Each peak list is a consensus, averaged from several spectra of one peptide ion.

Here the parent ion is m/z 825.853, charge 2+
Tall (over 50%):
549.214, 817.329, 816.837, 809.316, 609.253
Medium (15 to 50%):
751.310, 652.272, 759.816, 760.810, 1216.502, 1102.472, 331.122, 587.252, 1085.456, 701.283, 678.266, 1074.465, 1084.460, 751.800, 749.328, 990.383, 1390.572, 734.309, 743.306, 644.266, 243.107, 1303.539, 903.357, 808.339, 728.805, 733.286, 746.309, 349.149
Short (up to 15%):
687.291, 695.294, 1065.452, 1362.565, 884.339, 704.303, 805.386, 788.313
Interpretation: FEHATDSNSLNSSQN
Conf.: very strong
Modified residues: none
Formula: C66H99N21O29
Theoretical neutral mass: 1649.6918 Da
Bonds covered: 9 of 14
Stretches of unproven order: F1-T5, S9-L10
Interpreted peaks:
243.107 y2-H2O
331.122 y3-NH3
549.214 y5
652.272 b12 2+
687.291 b13-NH3 2+
701.283 b6
743.306 y14-H2O 2+
749.328 y7
751.310 b14-NH3 2+
751.800 b14-NH3 2+ 13C
759.816 b14 2+
788.313 b7
816.837 precursor-H2O 2+
817.329 precursor-NH3 2+
884.339 b8-H2O
1065.452 y10
1074.465 a10
1084.460 b10-H2O
1085.456 b10-NH3
1102.472 b10
1216.502 b11
1303.539 b12
1362.565 a13
1390.572 b13

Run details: This sample is of Zea mays origin. Fragmentation mode: CID.